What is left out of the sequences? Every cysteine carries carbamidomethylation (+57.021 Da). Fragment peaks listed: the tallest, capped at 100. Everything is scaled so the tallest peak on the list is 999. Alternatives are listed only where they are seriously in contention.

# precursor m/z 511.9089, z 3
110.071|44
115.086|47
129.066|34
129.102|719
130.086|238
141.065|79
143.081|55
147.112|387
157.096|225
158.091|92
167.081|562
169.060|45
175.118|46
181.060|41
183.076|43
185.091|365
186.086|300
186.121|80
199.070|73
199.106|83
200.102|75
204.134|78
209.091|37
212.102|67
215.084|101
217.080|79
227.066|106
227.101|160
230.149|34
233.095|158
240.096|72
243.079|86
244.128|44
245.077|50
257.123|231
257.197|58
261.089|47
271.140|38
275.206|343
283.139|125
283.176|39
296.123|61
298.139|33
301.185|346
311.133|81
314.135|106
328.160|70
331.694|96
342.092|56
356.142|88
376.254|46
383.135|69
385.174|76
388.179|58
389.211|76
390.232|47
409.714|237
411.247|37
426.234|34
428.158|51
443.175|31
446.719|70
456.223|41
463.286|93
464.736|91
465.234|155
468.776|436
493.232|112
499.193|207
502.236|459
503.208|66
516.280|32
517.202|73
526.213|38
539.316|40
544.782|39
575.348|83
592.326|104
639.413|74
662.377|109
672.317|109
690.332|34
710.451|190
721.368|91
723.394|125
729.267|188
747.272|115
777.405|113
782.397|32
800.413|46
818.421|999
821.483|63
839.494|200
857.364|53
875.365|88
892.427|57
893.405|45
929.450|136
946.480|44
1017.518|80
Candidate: EMANAAQPEESTKK - confident, 99%
Mods: none
Molecular formula: C62H104N18O25S
Monoisotopic mass: 1532.7141 Da
Precursor mass error: -6.0 ppm
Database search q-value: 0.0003
Source protein: Zinc finger CCCH domain-containing protein 8 (ZC3H8, Q8N5P1)
Protein positions: 102-115
Taxon: Homo sapiens
Observed mass: 1532.705 Da
What each peak is:
147.112  y1
275.206  y2
376.254  y3
463.286  y4
592.326  y5
721.368  y6
818.421  y7
409.714  y7^2
946.480  y8
1017.518  y9
544.782  y10^2
261.089  b2
517.202  b5
129.102  y1-H2O
130.086  y1-NH3
257.197  y2-H2O
800.413  y7-H2O
929.450  y8-NH3
464.736  y8-H2O^2
465.234  y8-NH3^2
243.079  b2-H2O
428.158  b4-H2O
499.193  b5-H2O
233.095  a2
257.123  internal-ANA
271.140  internal-AAQ
328.160  internal-ANAA
356.142  internal-PEE
443.175  internal-PEES
672.317  internal-PEESTK
Probable co-eluting peptide: SPEAKPLPGK (2+, m/z 512.29): b2 185.091, y2 204.134, y3 301.185, b3 314.135, y6 639.413, y7 710.451, y8 839.494

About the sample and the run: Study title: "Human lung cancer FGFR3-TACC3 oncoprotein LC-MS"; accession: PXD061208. Taxonomy: Homo sapiens. Conditions of this sample: strain: A549; material: cell lysate immunoprecipitate; genotype: FGFR3 overexpression; extract: anti-FLAG immunoprecipitation. Protease: trypsin. Instrument and fragmentation method: Orbitrap Exploris 480, HCD.